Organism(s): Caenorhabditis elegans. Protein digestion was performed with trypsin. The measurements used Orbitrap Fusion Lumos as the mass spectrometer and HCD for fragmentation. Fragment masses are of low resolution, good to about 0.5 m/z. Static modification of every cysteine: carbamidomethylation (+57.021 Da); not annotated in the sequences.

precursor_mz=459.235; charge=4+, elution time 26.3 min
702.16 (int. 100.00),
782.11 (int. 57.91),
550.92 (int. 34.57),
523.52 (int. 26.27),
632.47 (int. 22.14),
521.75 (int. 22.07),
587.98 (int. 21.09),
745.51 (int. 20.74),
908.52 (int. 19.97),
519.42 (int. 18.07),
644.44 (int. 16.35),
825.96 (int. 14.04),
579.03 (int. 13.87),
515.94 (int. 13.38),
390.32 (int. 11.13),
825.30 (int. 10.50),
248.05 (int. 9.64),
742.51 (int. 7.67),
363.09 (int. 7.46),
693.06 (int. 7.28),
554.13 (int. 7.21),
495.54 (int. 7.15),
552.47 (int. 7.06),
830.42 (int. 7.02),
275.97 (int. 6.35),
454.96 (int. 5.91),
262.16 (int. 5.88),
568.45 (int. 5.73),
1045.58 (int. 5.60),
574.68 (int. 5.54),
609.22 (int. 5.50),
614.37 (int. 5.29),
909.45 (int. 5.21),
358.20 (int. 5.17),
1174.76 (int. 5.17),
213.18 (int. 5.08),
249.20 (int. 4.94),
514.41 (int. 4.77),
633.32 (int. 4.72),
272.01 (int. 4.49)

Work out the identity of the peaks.
* 262.16 = y2
* 390.32 = y3
* 519.42 = y4
* 632.47 = y5
* 745.51 = y6
* 908.52 = y7
* 1045.58 = y8
* 523.52 = y8^2+
* 1174.76 = y9
* 587.98 = y9^2+
* 644.44 = y10^2+
* 702.16 = y11^2+
* 782.11 = y12^2+
* 521.75 = y12^3+
* 825.30 = y13^2+
* 550.92 = y13^3+
* 830.42 = b14^2+
* 614.37 = y5-H2O
* 514.41 = y8-H2O^2+
* 579.03 = y9-H2O^2+
* 693.06 = y11-H2O^2+
* 515.94 = y12-H2O^3+ or y12-NH3^3+
* 633.32 = y5 M+1
* 909.45 = y7 M+1

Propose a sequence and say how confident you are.
LASCDIEHYLLEKSR (prob. 0.99)

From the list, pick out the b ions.
b14.

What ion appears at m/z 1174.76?
The ion observed at m/z 1174.76 is y9. It represents the last 9 residues (EHYLLEKSR), charge 1+.